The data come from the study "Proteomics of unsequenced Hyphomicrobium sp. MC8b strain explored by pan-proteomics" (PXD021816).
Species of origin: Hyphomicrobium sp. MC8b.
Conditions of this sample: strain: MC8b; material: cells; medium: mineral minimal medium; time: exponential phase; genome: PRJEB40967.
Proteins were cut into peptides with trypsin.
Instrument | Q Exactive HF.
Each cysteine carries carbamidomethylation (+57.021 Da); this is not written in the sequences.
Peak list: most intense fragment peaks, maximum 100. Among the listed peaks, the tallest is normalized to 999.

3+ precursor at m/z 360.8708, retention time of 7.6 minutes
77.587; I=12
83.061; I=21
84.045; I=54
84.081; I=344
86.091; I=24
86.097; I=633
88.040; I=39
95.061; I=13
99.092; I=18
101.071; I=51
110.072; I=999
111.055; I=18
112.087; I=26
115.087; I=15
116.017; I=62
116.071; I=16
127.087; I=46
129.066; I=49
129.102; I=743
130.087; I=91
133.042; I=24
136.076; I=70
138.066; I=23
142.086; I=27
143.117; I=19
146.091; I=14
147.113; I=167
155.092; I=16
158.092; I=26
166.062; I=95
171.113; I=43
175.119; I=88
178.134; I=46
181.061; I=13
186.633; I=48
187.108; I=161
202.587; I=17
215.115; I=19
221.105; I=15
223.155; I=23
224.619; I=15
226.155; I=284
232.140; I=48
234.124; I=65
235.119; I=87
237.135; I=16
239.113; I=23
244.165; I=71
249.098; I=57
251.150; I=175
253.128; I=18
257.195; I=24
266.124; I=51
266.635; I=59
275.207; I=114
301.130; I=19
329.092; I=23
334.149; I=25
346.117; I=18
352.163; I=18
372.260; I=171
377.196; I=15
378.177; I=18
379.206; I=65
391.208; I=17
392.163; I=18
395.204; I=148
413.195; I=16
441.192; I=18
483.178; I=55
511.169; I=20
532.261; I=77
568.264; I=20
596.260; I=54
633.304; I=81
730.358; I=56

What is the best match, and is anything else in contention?
LHQCGLPKK [0.98]

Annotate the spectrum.
84.05,immonium Q-NH3
84.08,immonium K-NH3
86.10,immonium L/I
101.07,immonium Q
110.07,immonium H
129.10,y1-H2O
130.09,y1-NH3
133.04,immonium C(cam)
143.12,GL-CO internal
147.11,y1
171.11,GL internal
186.63,y3 2+
223.16,a2
226.16,PK internal
251.15,b2
257.20,y2-H2O
266.12,HQ internal
275.21,y2
346.12,QCG internal
372.26,y3
379.21,b3
483.18,HQCG internal
568.26,a5
596.26,b5
Looks chimeric with: DVHPTHYGR, 3+, precursor 361.18. Ions: y1 175.12, y2 232.14, b3 352.16, y3 395.20, y4 532.26, y5 633.30, y6 730.36